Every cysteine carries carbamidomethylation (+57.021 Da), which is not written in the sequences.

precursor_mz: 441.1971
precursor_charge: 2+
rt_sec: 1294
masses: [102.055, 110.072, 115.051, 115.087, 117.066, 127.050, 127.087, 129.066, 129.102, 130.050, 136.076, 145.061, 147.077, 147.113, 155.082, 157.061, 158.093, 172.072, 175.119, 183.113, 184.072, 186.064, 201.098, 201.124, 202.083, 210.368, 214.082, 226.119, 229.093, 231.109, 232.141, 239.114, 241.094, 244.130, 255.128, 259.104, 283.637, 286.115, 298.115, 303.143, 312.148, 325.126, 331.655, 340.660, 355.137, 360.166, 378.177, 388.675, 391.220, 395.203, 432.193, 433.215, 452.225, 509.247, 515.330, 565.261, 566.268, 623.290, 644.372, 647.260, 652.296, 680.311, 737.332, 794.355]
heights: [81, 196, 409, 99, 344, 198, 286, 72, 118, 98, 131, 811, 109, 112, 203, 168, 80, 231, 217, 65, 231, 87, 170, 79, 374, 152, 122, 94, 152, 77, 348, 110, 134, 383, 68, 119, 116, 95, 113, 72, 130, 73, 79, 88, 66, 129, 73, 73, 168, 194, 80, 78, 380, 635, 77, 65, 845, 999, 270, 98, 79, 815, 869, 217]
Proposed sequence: SGGGGGGYGGR - probable
Calculated monoisotopic mass: 880.3787 Da; Intensity explained: 68%; Neutral mass: 880.380 Da
Peaks accounted for:
623.290	y7
737.332	y9
566.268	y6
680.311	y8
145.061	b2
509.247	y5
115.051	internal GG
452.225	y4
202.083	b3
232.141	y2
117.066	a2
172.072	internal GGG
184.072	b3-H2O
794.355	y10
175.119	y1
127.050	b2-H2O
229.093	internal GGGG
241.094	b4-H2O
136.076	Imm-Y
312.148	y7 2+
259.104	b4
283.637	y6 2+
298.115	b5-H2O
340.660	y8 2+
432.193	p-H2O 2+
158.093	y1-NH3
231.109	a4
255.128	y5 2+
355.137	b6-H2O

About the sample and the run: Organism: Homo sapiens. Conditions of this sample: material: stimulated saliva; extract: LysC and trypsin digest; method: nano-LC C18 reversed phase, Q Exactive HF, top12 DDA HCD. The fragmentation method was HCD.